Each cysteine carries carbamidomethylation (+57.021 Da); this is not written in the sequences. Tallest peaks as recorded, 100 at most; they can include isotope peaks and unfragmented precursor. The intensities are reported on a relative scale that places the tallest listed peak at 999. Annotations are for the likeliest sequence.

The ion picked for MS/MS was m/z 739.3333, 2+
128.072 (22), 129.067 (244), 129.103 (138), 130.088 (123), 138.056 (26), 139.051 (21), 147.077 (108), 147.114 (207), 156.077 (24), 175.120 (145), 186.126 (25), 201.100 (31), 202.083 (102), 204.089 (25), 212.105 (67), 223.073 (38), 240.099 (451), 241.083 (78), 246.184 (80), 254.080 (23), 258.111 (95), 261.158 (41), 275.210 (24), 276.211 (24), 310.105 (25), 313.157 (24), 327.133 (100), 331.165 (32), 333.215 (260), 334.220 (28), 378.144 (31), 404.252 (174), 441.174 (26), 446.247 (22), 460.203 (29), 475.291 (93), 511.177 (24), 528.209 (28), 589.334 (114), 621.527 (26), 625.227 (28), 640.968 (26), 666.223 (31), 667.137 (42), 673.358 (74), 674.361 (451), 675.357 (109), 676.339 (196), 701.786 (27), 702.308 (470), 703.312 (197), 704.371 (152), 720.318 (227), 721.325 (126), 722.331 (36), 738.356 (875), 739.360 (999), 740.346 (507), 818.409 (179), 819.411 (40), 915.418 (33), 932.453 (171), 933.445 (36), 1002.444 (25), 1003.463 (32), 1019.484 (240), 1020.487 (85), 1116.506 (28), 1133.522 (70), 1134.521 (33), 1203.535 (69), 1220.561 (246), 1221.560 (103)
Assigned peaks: y1 +K 147.114, y2 +V 246.184, y3 +S 333.215, y4 +A 404.252, y5 +A 475.291, y6 +N 589.334, y7 +D 704.371, y8 +N 818.409, y9 +N 932.453, y10 +S 1019.484, y11 +N 1133.522, y12 +S 1220.561, b2 +EQ 258.111, y1-H2O 129.103, y1-NH3 130.088, y9-NH3 915.418, y10-NH3 1002.444, y11-NH3 1116.506, y12-NH3 1203.535, b2-H2O 240.099, b2-NH3 241.083, b3-H2O 327.133, b4-H2O 441.174, b5-H2O 528.209, internal SN 202.083, y3 M+1 334.220, y8 M+1 819.411, y10 M+1 1020.487, y11 M+1 1134.521, y12 M+1 1221.560
Putative peptide: EQSNSNNDNAASVK
ID confidence: 0.99
Monoisotopic mass: 1476.6441 Da
Explained intensity: 39%
Bonds covered: 12 of 13
Order taken from the database: E1-Q2

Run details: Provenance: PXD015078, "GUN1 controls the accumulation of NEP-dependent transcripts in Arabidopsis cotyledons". The sample comes from Arabidopsis thaliana. Conditions of this sample: strain: Col-0; genotype: wild type; material: seedlings (cotyledons); treatment: lincomycin; time: 6 days after sowing; extract: soluble protein fraction. The digesting enzyme was trypsin. Data were collected on Q Exactive.